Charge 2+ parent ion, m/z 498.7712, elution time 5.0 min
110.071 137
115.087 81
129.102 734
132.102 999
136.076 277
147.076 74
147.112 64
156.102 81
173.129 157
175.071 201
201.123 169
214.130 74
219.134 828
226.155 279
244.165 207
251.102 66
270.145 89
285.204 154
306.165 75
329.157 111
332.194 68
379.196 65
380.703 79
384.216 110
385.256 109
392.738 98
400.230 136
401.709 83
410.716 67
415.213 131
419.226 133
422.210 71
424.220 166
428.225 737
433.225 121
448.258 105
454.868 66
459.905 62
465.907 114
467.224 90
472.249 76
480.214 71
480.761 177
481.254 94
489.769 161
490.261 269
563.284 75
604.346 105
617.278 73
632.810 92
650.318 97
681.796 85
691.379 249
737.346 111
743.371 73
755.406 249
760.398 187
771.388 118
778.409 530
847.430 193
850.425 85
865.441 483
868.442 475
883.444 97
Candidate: KPKSYSSSL
Confidence: very strong, 99%
PTMs: none; Theoretical neutral mass: 995.5288 Da; Error: -0.9 ppm; Bond coverage: 6 of 8; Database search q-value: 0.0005; Organism: Homo sapiens; Measured neutral mass: 995.528 Da; Order not fixed by the main ion series: K3-Y5
Ions assigned:
110.071 137 n/a
115.087 81 n/a
129.102 734 n/a
132.102 999 y1
136.076 277 Y immonium
147.076 74 int SS-CO
147.112 64 n/a
156.102 81 n/a
173.129 157 n/a
175.071 201 int SS
201.123 169 y2-H2O
214.130 74 n/a
219.134 828 y2
226.155 279 b2
244.165 207 n/a
251.102 66 int SY
270.145 89 n/a
285.204 154 n/a
306.165 75 y3
329.157 111 n/a
332.194 68 n/a
379.196 65 int KSY
380.703 79 b7-H2O^2
384.216 110 n/a
385.256 109 n/a
392.738 98 n/a
400.230 136 n/a
401.709 83 n/a
410.716 67 n/a
415.213 131 n/a
419.226 133 n/a
422.210 71 n/a
424.220 166 b8-H2O^2
428.225 737 n/a
433.225 121 b8^2
448.258 105 n/a
454.868 66 n/a
459.905 62 n/a
465.907 114 n/a
467.224 90 n/a
472.249 76 n/a
480.214 71 n/a
480.761 177 n/a
481.254 94 n/a
489.769 161 p-H2O^2
490.261 269 p-NH3^2
563.284 75 int PKSYS
604.346 105 b5
617.278 73 n/a
632.810 92 n/a
650.318 97 int PKSYSS
681.796 85 n/a
691.379 249 b6
737.346 111 n/a
743.371 73 n/a
755.406 249 n/a
760.398 187 b7-H2O
771.388 118 y7
778.409 530 b7
847.430 193 b8-H2O
850.425 85 y8-H2O
865.441 483 b8
868.442 475 y8
883.444 97 n/a

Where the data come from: The sample under study is from Homo sapiens. W6/32 immunoprecipitation of MHC class I from CHAPS lysates, TFA elution, split onto C18 Sep-Pak with 5/20/35/50% ACN or sequential elution, C18 desalting; nanoLC (EASY-nLC 1200, C18-AQ, 44 min) on Orbitrap Exploris 480 / Q Exactive, DDA. Experimental condition: strain: LP-1; material: cell line MHC class I immunopeptides; extract: 35% acetonitrile C18 elution. The peptides were not produced by a protease digestion step. The fragments were produced by HCD.